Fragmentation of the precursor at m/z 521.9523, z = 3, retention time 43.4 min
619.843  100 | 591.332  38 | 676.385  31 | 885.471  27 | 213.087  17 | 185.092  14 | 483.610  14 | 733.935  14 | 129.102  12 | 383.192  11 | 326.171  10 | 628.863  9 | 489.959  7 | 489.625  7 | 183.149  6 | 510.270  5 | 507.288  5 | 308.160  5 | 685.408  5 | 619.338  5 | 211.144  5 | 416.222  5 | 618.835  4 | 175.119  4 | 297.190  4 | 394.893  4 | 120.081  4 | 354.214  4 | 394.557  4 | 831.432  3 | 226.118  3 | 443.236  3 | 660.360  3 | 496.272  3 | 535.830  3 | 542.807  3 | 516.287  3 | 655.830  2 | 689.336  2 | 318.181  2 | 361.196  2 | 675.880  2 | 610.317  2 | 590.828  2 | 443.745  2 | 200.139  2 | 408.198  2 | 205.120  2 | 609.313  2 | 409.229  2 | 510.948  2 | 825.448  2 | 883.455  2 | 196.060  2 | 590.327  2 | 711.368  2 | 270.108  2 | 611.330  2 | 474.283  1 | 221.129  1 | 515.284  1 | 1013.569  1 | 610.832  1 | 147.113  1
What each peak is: 175.119 (y1 +R), 361.196 (y2 +W), 474.283 (y3 +L), 660.360 (y4 +W), 885.471 (y6 +PQ), 443.236 (y6++), 1013.569 (y7 +K), 507.288 (y7++), 542.807 (y8++ +A), 591.332 (y9++ +P), 619.843 (y10++ +G), 676.385 (y11++ +L), 483.610 (y12+++ +P), 213.087 (b2 +DP), 326.171 (b3 +L), 383.192 (b4 +G), 611.330 (y10-NH3++), 308.160 (b3-H2O), 443.745 (b9-H2O++), 185.092 (a2), 183.149 (internal PL-CO), 200.139 (internal AK), 211.144 (internal PL), 226.118 (internal PQ), 297.190 (internal PAK), 354.214 (internal KPQ)
Peptide call: DPLGPAKPQWLWR
Match confidence: confident
Mods: none
Elemental formula: C75H110N20O17
Share of listed intensity explained: 71%

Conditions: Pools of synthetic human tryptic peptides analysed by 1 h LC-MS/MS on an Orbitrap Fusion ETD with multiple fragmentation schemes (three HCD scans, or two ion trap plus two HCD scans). Recorded for this sample: run type: standard. Fragmentation = HCD. The peptides are synthetic standards.